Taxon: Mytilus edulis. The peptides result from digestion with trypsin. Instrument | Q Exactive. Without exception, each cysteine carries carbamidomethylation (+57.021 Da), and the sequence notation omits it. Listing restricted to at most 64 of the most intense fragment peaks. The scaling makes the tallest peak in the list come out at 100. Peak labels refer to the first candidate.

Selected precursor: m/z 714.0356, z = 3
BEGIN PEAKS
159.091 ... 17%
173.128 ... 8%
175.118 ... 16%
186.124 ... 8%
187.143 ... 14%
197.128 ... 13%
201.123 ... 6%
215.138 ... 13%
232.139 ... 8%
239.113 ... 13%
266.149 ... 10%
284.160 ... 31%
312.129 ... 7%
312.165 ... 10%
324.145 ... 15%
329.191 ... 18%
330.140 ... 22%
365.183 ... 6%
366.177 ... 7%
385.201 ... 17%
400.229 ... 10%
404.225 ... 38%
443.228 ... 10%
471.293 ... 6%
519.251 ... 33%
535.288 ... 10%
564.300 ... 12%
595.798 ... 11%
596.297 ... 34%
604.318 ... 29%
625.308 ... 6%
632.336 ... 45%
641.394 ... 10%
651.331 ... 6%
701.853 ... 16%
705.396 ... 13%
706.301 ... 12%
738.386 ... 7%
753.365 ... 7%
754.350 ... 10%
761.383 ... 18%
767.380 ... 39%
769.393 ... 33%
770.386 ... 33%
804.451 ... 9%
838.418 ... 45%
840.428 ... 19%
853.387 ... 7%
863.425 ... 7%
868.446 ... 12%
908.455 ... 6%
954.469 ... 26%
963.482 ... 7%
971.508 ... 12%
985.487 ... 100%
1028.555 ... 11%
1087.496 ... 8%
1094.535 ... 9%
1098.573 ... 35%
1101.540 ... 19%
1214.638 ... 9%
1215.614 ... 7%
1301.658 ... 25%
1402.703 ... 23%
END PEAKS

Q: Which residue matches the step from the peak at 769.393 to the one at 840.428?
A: For a gap of 71.035, the match is alanine (A), with residue mass 71.037.

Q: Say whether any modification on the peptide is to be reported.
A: No reportable modification.

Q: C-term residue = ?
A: That is arginine (R).

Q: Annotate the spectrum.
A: immonium W (159.091), internal SL-CO (173.128), y1 (175.118), a2 (187.143), b2-H2O (197.128), internal SL (201.123), b2 (215.138), internal HT (239.113), b3-H2O (284.160), internal WH (324.145), internal HID (366.177), y6^2+ (385.201), y3 (404.225), y4 (519.251), y5 (632.336), y11^2+ (651.331), y12^2+ (701.853), b6 (738.386), y13-H2O^2+ (761.383), y6 (769.393), y13^2+ (770.386), y7 (840.428), y14^2+ (863.425), b8-H2O (908.455), y8 (954.469), y16^2+ (963.482), y9 (1101.540), y10 (1214.638), y11 (1301.658), y12 (1402.703)

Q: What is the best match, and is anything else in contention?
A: ITSLWHTSLFNAHIDTQR [0.99]

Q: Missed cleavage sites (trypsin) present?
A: None present.